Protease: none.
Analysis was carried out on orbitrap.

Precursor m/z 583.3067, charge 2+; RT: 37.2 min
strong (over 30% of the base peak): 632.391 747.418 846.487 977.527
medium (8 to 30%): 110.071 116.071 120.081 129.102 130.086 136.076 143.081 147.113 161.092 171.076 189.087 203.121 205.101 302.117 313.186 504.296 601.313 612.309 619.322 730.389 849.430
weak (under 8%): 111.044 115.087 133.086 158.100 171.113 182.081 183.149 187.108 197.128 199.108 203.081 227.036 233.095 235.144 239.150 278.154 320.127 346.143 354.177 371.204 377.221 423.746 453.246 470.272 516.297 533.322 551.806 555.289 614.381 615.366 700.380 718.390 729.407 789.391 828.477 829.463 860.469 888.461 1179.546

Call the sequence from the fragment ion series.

The precursor appears at m/z 583.3067 with charge 2+; its neutral mass is 1164.599 Da.

y series, C-terminal end first, starting from the mass of water plus a proton (19.018):
y1 147.113: +128.095 = K
y2 278.154: +131.041 = M
y3 377.221: +99.067 = V
y4 533.322: +156.101 = R
y5 632.391: +99.069 = V
y6 747.418: +115.027 = D
y7 846.487: +99.069 = V
y8 977.527: +131.040 = M
From the last y ion to the intact peptide (MH+): 188.08 = a gap that fits G + M, or S + T (order open)

Reading the b ions from the N-terminus, with a proton (1.007) as the start:
b2 189.087: +188.080 = a gap that fits G + M, or S + T (order open)
b3 320.127: +131.040 = M
b? 789.391: +469.264 = residues left unassigned
b? 888.461: +99.070 = V
(MH+ - H2O) less the final b ion: 259.13 = a gap that fits K + M (order open)

What the steps support is <188.080>MVDVRVMK; they leave the rest open.

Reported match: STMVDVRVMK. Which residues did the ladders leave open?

- ST: calculated 188.080, observed 188.080
The peptide's calculated mass is 1164.600 Da.

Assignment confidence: 0.99
Fragment assignments: y1 at 147.11, y2 at 278.15, y3 at 377.22, y4 at 533.32, y5 at 632.39, y6 at 747.42, y7 at 846.49, y7(2+) at 423.75, y8 at 977.53, b2 at 189.09, b3 at 320.13, b7 at 789.39, b8 at 888.46, y1-18 at 129.10, y1-17 at 130.09, y4-17 at 516.30, y5-17 at 615.37, y6-18 at 729.41, y6-17 at 730.39, y7-18 at 828.48, y7-17 at 829.46, b2-18 at 171.08, b3-18 at 302.12, a2 at 161.09, a8 at 860.47, int TM-28 at 205.10, int TM at 233.10, int MVD at 346.14, int DVR at 371.20, int VDVR at 470.27